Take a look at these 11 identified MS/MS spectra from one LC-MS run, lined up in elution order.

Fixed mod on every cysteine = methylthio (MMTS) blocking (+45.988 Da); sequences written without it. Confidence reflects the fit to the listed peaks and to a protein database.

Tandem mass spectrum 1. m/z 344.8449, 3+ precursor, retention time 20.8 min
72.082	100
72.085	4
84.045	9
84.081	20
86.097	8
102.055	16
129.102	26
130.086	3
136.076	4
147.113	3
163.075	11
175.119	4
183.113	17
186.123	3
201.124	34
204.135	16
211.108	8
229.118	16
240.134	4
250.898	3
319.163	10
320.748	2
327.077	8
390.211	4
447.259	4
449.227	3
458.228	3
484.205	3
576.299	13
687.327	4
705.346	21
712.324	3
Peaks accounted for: 147.11 y1 +K | 204.14 y2 +G | 319.16 y3 +D | 447.26 y4 +K | 576.30 y5 +E | 705.35 y6 +E | 229.12 b2 +VE | 129.10 y1-H2O | 130.09 y1-NH3 | 186.12 y2-H2O | 687.33 y6-H2O | 458.23 y8-H2O^2 | 211.11 b2-H2O | 201.12 a2 | 72.08 immonium V | 84.05 immonium E-H2O | 84.08 immonium K-NH3 | 102.06 immonium E
Putative peptide: VEVEEKDGK, 0.99
Chemical formula: C43H73N11O18
Precursor mass error: -0.6 ppm
Organism: Saccharomyces cerevisiae
Precursor neutral mass: 1031.513 Da

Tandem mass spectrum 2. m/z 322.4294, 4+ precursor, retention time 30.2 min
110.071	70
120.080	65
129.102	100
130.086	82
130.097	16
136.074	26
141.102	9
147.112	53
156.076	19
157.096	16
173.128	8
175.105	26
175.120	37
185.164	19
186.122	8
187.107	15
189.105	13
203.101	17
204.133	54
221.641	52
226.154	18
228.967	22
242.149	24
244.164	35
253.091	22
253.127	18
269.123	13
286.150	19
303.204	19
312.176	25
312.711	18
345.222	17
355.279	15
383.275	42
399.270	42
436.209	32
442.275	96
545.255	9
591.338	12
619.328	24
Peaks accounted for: 147.11 y1 +K | 204.13 y2 +G | 303.20 y3 +V | 286.15 b2 +ER | 619.33 b5 +HPV | 436.21 b7^2 +HD | 129.10 y1-H2O | 130.09 y1-NH3 | 186.12 y2-H2O | 187.11 y2-NH3 | 269.12 b2-NH3 | 203.10 b3-H2O^2 | 110.07 immonium H
Putative peptide: ERHPVHDIVGK, 0.99
Chemical formula: C56H91N19O16
Precursor mass error: -0.5 ppm
Organism: Saccharomyces cerevisiae
Precursor neutral mass: 1285.688 Da

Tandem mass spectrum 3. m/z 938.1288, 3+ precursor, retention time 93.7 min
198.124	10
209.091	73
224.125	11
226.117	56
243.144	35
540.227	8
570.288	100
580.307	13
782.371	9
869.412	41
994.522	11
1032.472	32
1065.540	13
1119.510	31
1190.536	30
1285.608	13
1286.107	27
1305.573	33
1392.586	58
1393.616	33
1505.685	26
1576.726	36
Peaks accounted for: 869.41 y7 | 1032.47 y8 +Y | 1119.51 y9 +S | 1190.54 y10 +A | 1305.57 y11 +D | 1392.59 y12 +S | 1505.69 y13 +I | 1576.73 y14 +A | 1285.61 y23^2 | 243.14 b2 +NK | 570.29 b5 +PTE | 782.37 b7 +PD | 226.12 b2-NH3 | 540.23 int. PTEPD | 1286.11 y23^2 M+1
Putative peptide: NKPTEPDNKLVAISDASYGNQPYYK, 0.90
Chemical formula: C125H190N32O42
Precursor mass error: -2.5 ppm
Precursor neutral mass: 2811.365 Da

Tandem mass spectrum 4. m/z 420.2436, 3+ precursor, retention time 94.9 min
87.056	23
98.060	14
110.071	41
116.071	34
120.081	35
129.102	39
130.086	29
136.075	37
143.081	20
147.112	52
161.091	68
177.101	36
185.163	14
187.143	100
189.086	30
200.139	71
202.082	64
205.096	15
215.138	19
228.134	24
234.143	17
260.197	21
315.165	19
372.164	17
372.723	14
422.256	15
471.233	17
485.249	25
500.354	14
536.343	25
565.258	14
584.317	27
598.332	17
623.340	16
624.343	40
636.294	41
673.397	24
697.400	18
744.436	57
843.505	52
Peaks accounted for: 147.11 y1 +K | 260.20 y2 +I | 187.14 y3^2 +L | 536.34 y4 +Y | 673.40 y5 +H | 744.44 y6 +A | 372.72 y6^2 | 843.51 y7 +V | 422.26 y7^2 | 189.09 b2 +TS | 129.10 y1-H2O | 130.09 y1-NH3 | 161.09 a2 | 200.14 int. NI-CO | 202.08 int. SN | 228.13 int. NI | 315.17 int. SNI | 372.16 int. AHY | 471.23 int. VAHY | 485.25 int. AHYL | 87.06 immonium N | 110.07 immonium H | 136.08 immonium Y
Putative peptide: TSNIVAHYLIK, 0.99
Chemical formula: C58H95N15O16
Precursor mass error: +0.7 ppm
Organism: Saccharomyces cerevisiae
Precursor neutral mass: 1257.709 Da

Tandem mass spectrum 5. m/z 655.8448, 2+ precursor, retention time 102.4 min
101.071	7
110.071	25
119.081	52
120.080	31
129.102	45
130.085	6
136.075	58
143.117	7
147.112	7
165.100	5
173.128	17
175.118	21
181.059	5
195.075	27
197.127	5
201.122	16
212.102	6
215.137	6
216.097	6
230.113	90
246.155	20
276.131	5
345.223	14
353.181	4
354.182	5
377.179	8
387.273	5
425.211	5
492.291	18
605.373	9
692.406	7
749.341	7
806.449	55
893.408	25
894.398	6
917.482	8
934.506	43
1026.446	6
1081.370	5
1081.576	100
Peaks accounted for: 175.12 y1 +R | 246.16 y2 +A | 345.22 y3 +V | 492.29 y4 +F | 605.37 y5 +L | 692.41 y6 +S | 806.45 y7 +N | 934.51 y8 +Q | 1081.58 y9 +F | 230.11 b2 +TQ | 377.18 b3 +F | 917.48 y8-NH3 | 212.10 b2-H2O | 173.13 int. SL-CO | 201.12 int. SL | 276.13 int. QF | 101.07 immonium Q | 120.08 immonium F
Putative peptide: TQFQNSLFVAR, 0.99
Chemical formula: C59H91N17O17
Precursor mass error: -2.2 ppm
Organism: Saccharomyces cerevisiae
Precursor neutral mass: 1309.675 Da

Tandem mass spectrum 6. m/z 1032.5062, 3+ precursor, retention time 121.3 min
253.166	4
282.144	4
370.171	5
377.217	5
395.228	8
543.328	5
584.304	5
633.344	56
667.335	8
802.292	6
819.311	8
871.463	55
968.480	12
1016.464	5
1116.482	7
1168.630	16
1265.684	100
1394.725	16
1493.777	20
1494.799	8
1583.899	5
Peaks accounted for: 871.46 y7 | 1168.63 y10 +PSI | 1265.68 y11 +P | 633.34 y11^2 | 1394.73 y12 +E | 819.31 b8 | 1116.48 b11 +PSI | 282.14 int. PPS | 395.23 int. PPSI | 584.30 int. PSITNA
Putative peptide: TTADNDSNPSITNATVVEPPSIPLTEQQR, 0.90
Chemical formula: C129H211N37O51
Precursor mass error: -2.8 ppm
Organism: Saccharomyces cerevisiae
Precursor neutral mass: 3094.497 Da

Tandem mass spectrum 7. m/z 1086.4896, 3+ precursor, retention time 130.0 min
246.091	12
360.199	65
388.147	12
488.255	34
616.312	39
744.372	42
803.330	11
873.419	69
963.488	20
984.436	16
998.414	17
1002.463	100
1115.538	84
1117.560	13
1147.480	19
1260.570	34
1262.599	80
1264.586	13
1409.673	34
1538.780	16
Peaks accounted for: 360.20 y3 +GQR | 488.26 y4 +Q | 616.31 y5 +Q | 744.37 y6 +Q | 873.42 y7 +E | 1002.46 y8 +E | 1115.54 y9 +L | 1262.60 y10 +F | 1409.67 y11 +F | 246.09 b2 +MN | 1147.48 b10 | 1260.57 b11 +L | 998.41 b18^2 | 984.44 y8-H2O | 388.15 int. SNDA
Putative peptide: MNVAYHSTNELSNDASNFFLEEQQQGQR, 0.90
Chemical formula: C137H205N41O50S
Precursor mass error: -0.3 ppm
Organism: Saccharomyces cerevisiae
Precursor neutral mass: 3256.447 Da

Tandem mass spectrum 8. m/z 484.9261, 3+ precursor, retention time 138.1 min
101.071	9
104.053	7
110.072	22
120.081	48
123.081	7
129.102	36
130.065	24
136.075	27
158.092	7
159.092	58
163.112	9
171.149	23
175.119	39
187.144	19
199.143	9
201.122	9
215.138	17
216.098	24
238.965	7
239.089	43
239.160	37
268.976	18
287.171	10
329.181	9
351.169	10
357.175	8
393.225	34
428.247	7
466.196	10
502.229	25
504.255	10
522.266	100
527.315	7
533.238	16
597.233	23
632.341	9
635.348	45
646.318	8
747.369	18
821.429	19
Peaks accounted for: 175.12 y1 +R | 393.23 y3 +FA | 522.27 y4 +E | 635.35 y5 +L | 821.43 y6 +W | 632.34 b5 | 158.09 y1-NH3 | 504.26 y4-H2O | 357.18 int. DLQ | 101.07 immonium Q | 120.08 immonium F | 159.09 immonium W
Putative peptide: FKDLQWLEFAR, 0.99
Chemical formula: C70H101N17O17
Precursor mass error: +0.2 ppm
Organism: Saccharomyces cerevisiae
Precursor neutral mass: 1451.756 Da

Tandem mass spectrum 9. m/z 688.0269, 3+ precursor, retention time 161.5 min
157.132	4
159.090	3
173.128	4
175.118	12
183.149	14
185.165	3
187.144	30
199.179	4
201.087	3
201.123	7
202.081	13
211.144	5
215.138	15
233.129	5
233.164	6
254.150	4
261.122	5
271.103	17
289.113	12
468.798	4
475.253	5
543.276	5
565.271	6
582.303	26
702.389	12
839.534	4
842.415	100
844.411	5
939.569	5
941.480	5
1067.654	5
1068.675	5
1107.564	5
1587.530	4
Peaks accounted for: 175.12 y1 +R | 582.30 y4 +PYF | 842.42 y6 +PY | 941.48 y7 +V | 202.08 b2 +SN | 289.11 b3 +S | 565.27 y4-NH3 | 271.10 b3-H2O | 173.13 int. SI-CO | 187.14 int. LT-CO | 201.12 int. SI | 215.14 int. LT | 233.13 int. PY-CO | 261.12 int. PY
Putative peptide: SNSIFSIGLTTVPYPYFR, 0.90
Chemical formula: C98H144N22O27
Precursor mass error: +0.8 ppm
Organism: Saccharomyces cerevisiae
Precursor neutral mass: 2061.059 Da

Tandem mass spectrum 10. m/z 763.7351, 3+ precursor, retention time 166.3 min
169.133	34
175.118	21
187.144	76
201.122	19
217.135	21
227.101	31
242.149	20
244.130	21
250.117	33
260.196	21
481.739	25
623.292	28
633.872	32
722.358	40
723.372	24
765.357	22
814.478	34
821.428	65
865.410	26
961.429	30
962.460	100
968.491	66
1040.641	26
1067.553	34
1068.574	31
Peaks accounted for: 865.41 y7 | 962.46 y8 +P | 481.74 y8^2 | 623.29 b5 | 722.36 b6 +V | 821.43 b7 +V | 968.49 b8 +F | 1067.55 b9 +V
Putative peptide: [-17.0265]-QFLNHVVFVLFPSQNQNFK, 0.90
Chemical formula: C110H157N27O27
Precursor mass error: +4.0 ppm
Organism: Saccharomyces cerevisiae
Precursor neutral mass: 2288.183 Da

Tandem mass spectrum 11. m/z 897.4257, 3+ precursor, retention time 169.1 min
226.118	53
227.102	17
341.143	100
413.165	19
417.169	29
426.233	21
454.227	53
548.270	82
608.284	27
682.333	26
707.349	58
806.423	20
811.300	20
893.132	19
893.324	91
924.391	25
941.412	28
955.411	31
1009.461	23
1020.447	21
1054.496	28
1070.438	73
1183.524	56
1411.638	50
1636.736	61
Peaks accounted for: 608.28 y5 | 707.35 y6 +V | 806.42 y7 +V | 955.41 y8 +C | 1070.44 y9 +D | 1183.52 y10 +L | 1411.64 y12 +DI | 1636.74 y14 +PQ | 941.41 b9 | 1054.50 b10 +I | 811.30 b8-NH3 | 924.39 b9-NH3 | 226.12 int. PQ | 341.14 int. PQD | 413.17 int. PAED | 454.23 int. IPQD
Putative peptide: NSPAEDDVIIPQDILDCVVTNSMR, 0.90
Chemical formula: C111H184N30O41S3
Precursor mass error: +5.8 ppm
Organism: Saccharomyces cerevisiae
Precursor neutral mass: 2689.255 Da

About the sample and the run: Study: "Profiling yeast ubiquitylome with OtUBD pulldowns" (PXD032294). Taxonomy: Saccharomyces cerevisiae. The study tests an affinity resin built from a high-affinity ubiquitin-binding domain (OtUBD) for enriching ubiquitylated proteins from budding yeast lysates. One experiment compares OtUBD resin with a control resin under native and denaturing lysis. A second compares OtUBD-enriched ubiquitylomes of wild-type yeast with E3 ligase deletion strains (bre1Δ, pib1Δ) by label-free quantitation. Digestion of the proteins employed trypsin. These spectra were measured on Q Exactive.